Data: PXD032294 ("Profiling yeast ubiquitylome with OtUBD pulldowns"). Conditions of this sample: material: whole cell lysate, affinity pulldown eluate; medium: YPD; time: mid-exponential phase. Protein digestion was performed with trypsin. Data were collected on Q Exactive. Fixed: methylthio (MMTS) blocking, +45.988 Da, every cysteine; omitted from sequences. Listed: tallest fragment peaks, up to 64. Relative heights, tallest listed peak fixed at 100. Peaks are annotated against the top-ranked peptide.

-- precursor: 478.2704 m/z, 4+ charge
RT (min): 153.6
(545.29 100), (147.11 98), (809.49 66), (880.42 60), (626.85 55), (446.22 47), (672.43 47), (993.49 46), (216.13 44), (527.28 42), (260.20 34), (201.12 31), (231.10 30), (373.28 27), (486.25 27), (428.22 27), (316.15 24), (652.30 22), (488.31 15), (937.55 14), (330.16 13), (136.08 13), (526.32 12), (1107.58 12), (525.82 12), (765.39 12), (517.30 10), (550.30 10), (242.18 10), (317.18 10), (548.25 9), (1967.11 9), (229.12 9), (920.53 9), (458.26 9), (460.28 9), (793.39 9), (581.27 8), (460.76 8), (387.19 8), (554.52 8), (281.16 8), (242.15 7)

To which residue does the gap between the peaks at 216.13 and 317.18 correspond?
Here the gap is 101.05, a match for threonine (T) with its residue mass of 101.05.

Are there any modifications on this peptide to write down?
Modifications to report: none.

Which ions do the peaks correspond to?
147.11: y1 +K; 260.20: y2 +L; 373.28: y3 +I; 488.31: y4 +D; 672.43: y6 +AI; 809.49: y7 +H; 937.55: y8 +Q; 525.82: y9^2 +L; 626.85: y11^2 +SD; 216.13: b2 +SK; 317.18: b3 +T; 446.22: b4 +E; 545.29: b5 +V; 242.18: y2-H2O; 920.53: y8-NH3; 460.28: y8-H2O^2; 460.76: y8-NH3^2; 428.22: b4-H2O; 527.28: b5-H2O; 517.30: a5; 201.12: internal-LS; 229.12: internal-EV; 231.10: internal-TE; 242.15: internal-LQ; 316.15: internal-LSD; 330.16: internal-TEV; 458.26: internal-KTEV; 526.32: y9^2 13C

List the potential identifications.
SKTEVLSDLQHAIDILK, firm

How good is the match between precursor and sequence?
That is an error of +0.2 ppm, since the calculated m/z is 478.2703.